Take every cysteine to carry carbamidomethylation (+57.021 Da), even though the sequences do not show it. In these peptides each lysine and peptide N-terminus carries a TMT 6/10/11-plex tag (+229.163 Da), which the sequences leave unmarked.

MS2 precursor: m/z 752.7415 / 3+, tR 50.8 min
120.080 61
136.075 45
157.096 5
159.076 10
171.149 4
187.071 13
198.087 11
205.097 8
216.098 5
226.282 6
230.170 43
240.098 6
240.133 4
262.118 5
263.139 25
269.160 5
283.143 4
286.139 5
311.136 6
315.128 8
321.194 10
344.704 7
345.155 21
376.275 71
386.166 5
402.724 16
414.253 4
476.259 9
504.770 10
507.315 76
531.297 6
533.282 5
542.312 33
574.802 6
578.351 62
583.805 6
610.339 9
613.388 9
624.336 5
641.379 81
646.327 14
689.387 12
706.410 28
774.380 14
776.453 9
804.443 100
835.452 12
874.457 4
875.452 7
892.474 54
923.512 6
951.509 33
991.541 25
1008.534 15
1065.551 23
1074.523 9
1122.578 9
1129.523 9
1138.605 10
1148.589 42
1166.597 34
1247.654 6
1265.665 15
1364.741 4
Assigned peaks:
y1 +K: 376.275
y2 +M: 507.315
y3 +A: 578.351
y4 +Q: 706.410
y5 +E: 835.452
y6 +G: 892.474
y7 +V: 991.541
b2 +PS: 414.253
b3 +Q: 542.312
b4 +V: 641.379
b5 +Y: 804.443
b6 +F: 951.509
b7 +G: 1008.534
b8 +G: 1065.551
b9 +T: 1166.597
b10 +V: 1265.665
b11 +V: 1364.741
y4-NH3: 689.387
y6-H2O: 874.457
y6-NH3: 875.452
b9-H2O: 1148.589
b10-H2O: 1247.654
a4: 613.388
a5: 776.453
a6: 923.512
a9: 1138.605
internal-VG: 157.096
internal-GT: 159.076
internal-GE: 187.071
internal-SQ-H2O: 198.087
internal-FG: 205.097
internal-SQ: 216.098
internal-FGG: 262.118
internal-VY: 263.139
internal-YF-CO: 283.143
internal-VGE: 286.139
internal-YF: 311.136
internal-GEQ: 315.128
internal-GEQA: 386.166
imm(F): 120.080
imm(Y): 136.075
whole tag: 230.170
Plausible peptides:
- PSQVYFGGTVVGEQAMK (99%)
Mods: only the fixed ones; Theoretical neutral mass: 2255.2026 Da; Backbone bonds with an ion: 15 of 16; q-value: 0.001; From protein: Integrin alpha-6 (ITGA6, P23229); Neutral mass: 2255.203 Da; Order taken from the database: P1-S2

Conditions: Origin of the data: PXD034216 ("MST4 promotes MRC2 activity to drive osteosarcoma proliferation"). In terms of species, the sample is from Homo sapiens. The protease here was trypsin. Peptides were fragmented with HCD and the spectra were recorded on Orbitrap Fusion.